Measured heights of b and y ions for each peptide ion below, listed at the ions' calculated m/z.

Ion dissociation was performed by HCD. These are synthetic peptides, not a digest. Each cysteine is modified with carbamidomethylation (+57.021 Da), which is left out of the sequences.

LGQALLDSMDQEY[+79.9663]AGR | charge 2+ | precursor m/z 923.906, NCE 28
171.113 | 0.020 "b2"
175.119 | 0.030 "y1"
232.140 | 0.070 "y2"
299.171 | 0.370 "b3"
303.178 | 0.090 "y3"
370.208 | 0.410 "b4"
483.293 | 0.360 "b5"
546.207 | 0.130 "y4"
596.377 | 0.110 "b6"
675.250 | 0.090 "y5"
711.404 | 0.080 "b7"
739.305 | 0.020 "y12^2"
798.436 | 0.020 "b8"
803.308 | 0.070 "y6"
867.364 | 0.020 "y15^2"
918.335 | 0.280 "y7"
1044.503 | 0.030 "b10"
1049.376 | 0.220 "y8"
1136.408 | 0.550 "y9"
1251.435 | 1.000 "y10"
1364.519 | 0.810 "y11"
1477.603 | 0.350 "y12"
1548.640 | 0.160 "y13"

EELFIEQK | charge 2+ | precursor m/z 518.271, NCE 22
147.113 | 0.080 "y1"
259.092 | 0.280 "b2"
275.171 | 0.140 "y2"
332.687 | 0.090 "y5^2"
372.177 | 0.090 "b3"
389.229 | 0.300 "y6^2"
404.214 | 0.660 "y3"
517.298 | 1.000 "y4"
519.245 | 0.040 "b4"
664.366 | 0.610 "y5"
777.451 | 0.300 "y6"
906.493 | 0.010 "y7"

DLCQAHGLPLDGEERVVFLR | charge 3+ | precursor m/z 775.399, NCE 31
175.119 | 0.146 "y1"
229.118 | 0.073 "b2"
389.149 | 0.171 "b3"
395.258 | 0.073 "y6^2"
459.780 | 0.219 "y7^2"
517.208 | 0.073 "b4"
552.812 | 0.829 "y9^2"
588.245 | 0.122 "b5"
610.325 | 0.049 "y10^2"
715.394 | 0.610 "y12^2"
725.304 | 0.122 "b6"
771.936 | 0.171 "y13^2"
782.325 | 0.098 "b7"
800.446 | 1.000 "y14^2"
868.976 | 0.854 "y15^2"
895.409 | 0.171 "b8"
904.494 | 0.463 "y16^2"
945.462 | 0.024 "b17^2"
968.524 | 0.146 "y17^2"
1018.997 | 0.049 "b18^2"
1048.539 | 0.073 "y18^2"
1075.539 | 0.024 "b19^2"
1104.616 | 0.098 "y9"
1220.573 | 0.073 "b11"

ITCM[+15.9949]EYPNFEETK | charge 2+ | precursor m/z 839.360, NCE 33
147.113 | 0.060 "y1"
215.139 | 0.050 "b2"
248.160 | 0.160 "y2"
375.170 | 0.050 "b3"
377.203 | 0.080 "y3"
432.709 | 0.010 "y7^2"
506.246 | 0.120 "y4"
522.205 | 0.020 "b4"
651.248 | 0.060 "b5"
652.279 | 0.010 "y10^2"
653.314 | 0.100 "y5"
732.294 | 0.090 "y11^2"
767.357 | 0.080 "y6"
814.311 | 0.020 "b6"
864.410 | 1.000 "y7"
1027.473 | 0.290 "y8"
1156.516 | 0.200 "y9"
1303.551 | 0.080 "y10"
1463.582 | 0.030 "y11"
1564.629 | 0.010 "y12"

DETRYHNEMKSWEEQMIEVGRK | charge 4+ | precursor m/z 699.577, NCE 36
147.113 | 0.240 "y1"
230.156 | 0.050 "y4^2"
245.077 | 0.080 "b2"
294.677 | 0.040 "y5^2"
351.219 | 0.070 "y6^2"
360.235 | 0.230 "y3"
401.678 | 0.100 "b6^2"
416.739 | 0.030 "y7^2"
458.699 | 0.200 "b7^2"
459.304 | 0.440 "y4"
480.768 | 0.020 "y8^2"
502.226 | 0.100 "b4"
523.220 | 0.330 "b8^2"
569.579 | 0.030 "b13^3"
588.346 | 1.000 "y5"
588.741 | 0.080 "b9^2"
612.593 | 0.080 "b14^3"
652.788 | 0.050 "b10^2"
655.279 | 0.120 "b15^3"
665.289 | 0.110 "b5"
696.304 | 0.090 "b11^2"
701.430 | 0.640 "y6"
746.367 | 0.040 "y12^2"
789.344 | 0.060 "b12^2"
802.348 | 0.160 "b6"
832.471 | 0.270 "y7"
853.865 | 0.100 "b13^2"
916.391 | 0.040 "b7"
918.386 | 0.120 "b14^2"
982.416 | 0.130 "b15^2"
1045.433 | 0.080 "b8"
1047.936 | 0.060 "b16^2"
1089.572 | 0.030 "y9"
1176.474 | 0.090 "b9"

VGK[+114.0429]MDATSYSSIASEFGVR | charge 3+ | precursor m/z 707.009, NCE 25
175.119 | 0.070 "y1"
274.187 | 0.040 "y2"
331.209 | 0.070 "y3"
383.198 | 0.020 "y7^2"
399.235 | 0.030 "b3"
478.277 | 0.150 "y4"
530.276 | 0.040 "b4"
534.245 | 0.030 "b9^2"
577.761 | 0.050 "b10^2"
607.320 | 0.140 "y5"
621.277 | 0.030 "b11^2"
694.352 | 0.600 "y6"
702.344 | 0.030 "y13^2"
713.338 | 0.030 "b13^2"
716.340 | 0.060 "b6"
765.389 | 1.000 "y7"
817.387 | 0.070 "b7"
878.473 | 0.160 "y8"
904.419 | 0.120 "b8"
965.505 | 0.210 "y9"
1052.537 | 0.170 "y10"
1067.483 | 0.070 "b9"
1154.515 | 0.040 "b10"
1241.547 | 0.110 "b11"

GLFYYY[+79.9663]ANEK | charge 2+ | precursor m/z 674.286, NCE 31
147.113 | 0.050 "y1"
171.113 | 0.170 "b2"
276.155 | 0.040 "y2"
318.181 | 0.270 "b3"
390.198 | 0.110 "y3"
434.168 | 0.050 "y6^2"
461.235 | 0.180 "y4"
515.700 | 0.150 "y7^2"
589.234 | 0.040 "y8^2"
704.265 | 0.420 "y5"
867.328 | 1.000 "y6"
1030.392 | 0.740 "y7"
1177.460 | 0.180 "y8"

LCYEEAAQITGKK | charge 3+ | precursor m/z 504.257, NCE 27
147.113 | 0.050 "y1"
273.684 | 0.020 "y5^2"
274.122 | 0.270 "b2"
332.229 | 0.060 "y3"
337.713 | 0.030 "y6^2"
373.232 | 0.040 "y7^2"
408.751 | 0.030 "y8^2"
433.277 | 0.220 "y4"
437.185 | 0.020 "b3"
473.272 | 0.070 "y9^2"
537.793 | 0.120 "y10^2"
546.361 | 0.200 "y5"
566.228 | 0.030 "b4"
619.325 | 1.000 "y11^2"
674.420 | 0.140 "y6"
695.271 | 0.070 "b5"
699.340 | 0.690 "y12^2"
745.457 | 0.120 "y7"
766.308 | 0.100 "b6"
816.494 | 0.100 "y8"
837.345 | 0.040 "b7"
945.536 | 0.130 "y9"
965.403 | 0.030 "b8"
1074.579 | 0.060 "y10"

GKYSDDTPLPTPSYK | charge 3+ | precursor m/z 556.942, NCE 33
147.113 | 0.040 "y1"
186.124 | 0.090 "b2"
199.108 | 0.090 "y3^2"
310.176 | 0.100 "y2"
346.684 | 0.170 "y6^2"
349.187 | 0.020 "b3"
384.164 | 0.050 "b7^2"
397.208 | 0.060 "y3"
432.690 | 0.060 "b8^2"
436.219 | 0.020 "b4"
451.753 | 0.020 "y8^2"
494.261 | 0.790 "y4"
551.246 | 0.060 "b5"
595.309 | 0.120 "y5"
666.273 | 0.100 "b6"
692.361 | 1.000 "y6"
767.321 | 0.440 "b7"
805.445 | 0.060 "y7"
902.498 | 0.090 "y8"
977.457 | 0.050 "b9"

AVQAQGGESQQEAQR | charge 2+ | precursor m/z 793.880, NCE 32
171.113 | 0.170 "b2"
175.119 | 0.110 "y1"
299.171 | 0.510 "b3"
303.178 | 0.090 "y2"
370.208 | 0.210 "b4"
374.215 | 0.190 "y3"
498.267 | 0.040 "b5"
503.257 | 0.140 "y4"
609.279 | 0.030 "y11^2"
631.316 | 0.120 "y5"
741.353 | 0.030 "b8"
759.374 | 0.090 "y6"
846.406 | 0.330 "y7"
975.449 | 0.090 "y8"
1032.470 | 0.260 "y9"
1089.492 | 1.000 "y10"
1217.551 | 0.340 "y11"
1288.588 | 0.390 "y12"
1416.646 | 0.040 "y13"

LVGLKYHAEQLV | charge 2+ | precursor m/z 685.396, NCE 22
118.086 | 0.020 "y1"
213.160 | 0.160 "b2"
231.170 | 0.090 "y2"
270.181 | 0.060 "b3"
359.229 | 0.070 "y3"
383.265 | 0.060 "b4"
441.763 | 0.010 "b8^2"
488.271 | 0.030 "y4"
506.285 | 0.040 "b9^2"
511.360 | 0.030 "b5"
550.809 | 0.020 "y9^2"
559.309 | 0.030 "y5"
570.314 | 0.730 "b10^2"
579.319 | 0.220 "y10^2"
626.856 | 1.000 "b11^2"
628.854 | 0.040 "y11^2"
674.424 | 0.030 "b6"
696.367 | 0.030 "y6"
811.482 | 0.070 "b7"
859.431 | 0.040 "y7"
882.520 | 0.070 "b8"
987.526 | 0.050 "y8"
1011.562 | 0.100 "b9"
1139.621 | 0.060 "b10"
1157.631 | 0.100 "y10"

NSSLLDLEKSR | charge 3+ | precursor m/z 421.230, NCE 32
175.119 | 0.130 "y1"
195.627 | 0.020 "y3^2"
202.082 | 0.150 "b2"
260.148 | 0.020 "y4^2"
262.151 | 0.200 "y2"
316.690 | 0.350 "y5^2"
374.203 | 0.550 "y6^2"
390.246 | 0.440 "y3"
430.745 | 1.000 "y7^2"
487.287 | 0.400 "y8^2"
515.282 | 0.010 "b5"
519.289 | 0.490 "y4"
530.803 | 0.140 "y9^2"
574.320 | 0.080 "y10^2"
632.373 | 0.490 "y5"
747.400 | 0.890 "y6"
860.484 | 0.420 "y7"
973.568 | 0.030 "y8"

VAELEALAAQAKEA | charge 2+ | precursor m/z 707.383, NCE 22
171.113 | 0.370 "b2"
219.098 | 0.380 "y2"
300.155 | 0.110 "b3"
347.193 | 0.400 "y3"
418.230 | 0.390 "y4"
546.288 | 0.410 "y5"
598.338 | 0.410 "b12^2"
613.319 | 0.460 "b6"
617.325 | 0.780 "y6"
622.330 | 0.150 "y12^2"
662.859 | 1.000 "b13^2"
726.403 | 0.070 "b7"
797.440 | 0.610 "b8"
801.446 | 0.490 "y8"
868.477 | 0.540 "b9"
996.536 | 0.180 "b10"
1067.573 | 0.560 "b11"
1195.668 | 0.250 "b12"
1243.653 | 0.290 "y12"